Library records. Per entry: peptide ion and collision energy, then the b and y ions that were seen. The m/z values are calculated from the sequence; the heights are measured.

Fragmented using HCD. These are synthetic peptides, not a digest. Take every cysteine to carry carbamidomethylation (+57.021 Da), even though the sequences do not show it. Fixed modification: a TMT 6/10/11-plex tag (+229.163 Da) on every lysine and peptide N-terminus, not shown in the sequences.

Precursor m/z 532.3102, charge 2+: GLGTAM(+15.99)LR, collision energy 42
175.119 (100.0) y1
287.192 (19.0) b1
288.203 (25.0) y2
400.276 (13.0) b2
457.297 (15.0) b3
558.345 (38.0) b4
629.382 (80.0) b5
776.417 (8.0) b6

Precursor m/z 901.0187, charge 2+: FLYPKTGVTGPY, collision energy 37
279.134 (45.0) y2
336.155 (11.0) y3
377.239 (86.0) b1
437.203 (3.0) y4
490.323 (100.0) b2
604.876 (14.0) b6++
633.387 (52.0) b7++
653.386 (89.0) b3
682.921 (46.0) b8++
733.445 (36.0) b9++
761.955 (33.0) b10++
1051.599 (16.0) y8
1107.697 (10.0) b5
1148.651 (90.0) y9
1208.744 (9.0) b6
1265.766 (12.0) b7
1311.715 (26.0) y10
1364.834 (6.0) b8
1424.799 (11.0) y11
1522.903 (3.0) b10

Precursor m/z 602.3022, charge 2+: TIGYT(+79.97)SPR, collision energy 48
175.119 (100.0) y1
272.172 (37.0) y2
331.218 (83.0) b1
359.204 (20.0) y3
444.302 (41.0) b2
501.323 (90.0) b3
664.387 (17.0) b4